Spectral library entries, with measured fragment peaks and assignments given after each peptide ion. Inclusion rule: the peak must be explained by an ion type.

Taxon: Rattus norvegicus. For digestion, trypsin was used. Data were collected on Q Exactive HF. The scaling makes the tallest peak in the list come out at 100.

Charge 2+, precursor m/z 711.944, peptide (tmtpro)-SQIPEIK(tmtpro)
790.4995  100 y4;
1422.8816  93 precursor;
633.3890  53 b3;
520.3052  42 b2;
451.3200  23 y1;
605.3944  19 a3;
859.4848  13 b5;
564.4042  12 y2;
392.2466  12 b1;
972.5693  10 b6;
305.2145  10 intact tag;
903.5836  8 y5;
502.2947  5 b2-H2O;
492.3104  5 a2;
1031.6439  3 y6;
702.9391  3 precursor-H2O(2+);
693.4473  3 y3;
703.4319  2 precursor-NH3(2+);
944.5760  2 a6;
772.4903  2 y4-H2O
Certainty: very high

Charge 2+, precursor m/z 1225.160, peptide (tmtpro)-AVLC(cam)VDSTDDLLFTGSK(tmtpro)
2449.3135  100 precursor;
843.4896  44 y5;
475.3200  41 b2;
696.4217  39 y4;
376.2517  39 b1;
962.5303  34 b6;
1380.6647  33 b10;
595.3737  32 y3;
588.4043  31 b3;
748.4349  28 b4;
451.3201  26 y1;
1493.7487  22 b11;
956.5745  21 y6;
1069.6582  19 y7;
847.5030  19 b5;
1606.8326  19 b12;
1487.7928  15 y11;
1184.6855  14 y8;
305.2145  13 intact tag;
1265.6385  13 b9;
538.3521  12 y2;
1602.8199  10 y12;
1049.5627  9 b7;
348.2568  8 a1;
720.4403  7 a4;
1753.9015  7 b13;
1299.7133  7 y9;
447.3251  6 a2;
1861.9203  5 y14
Certainty: very high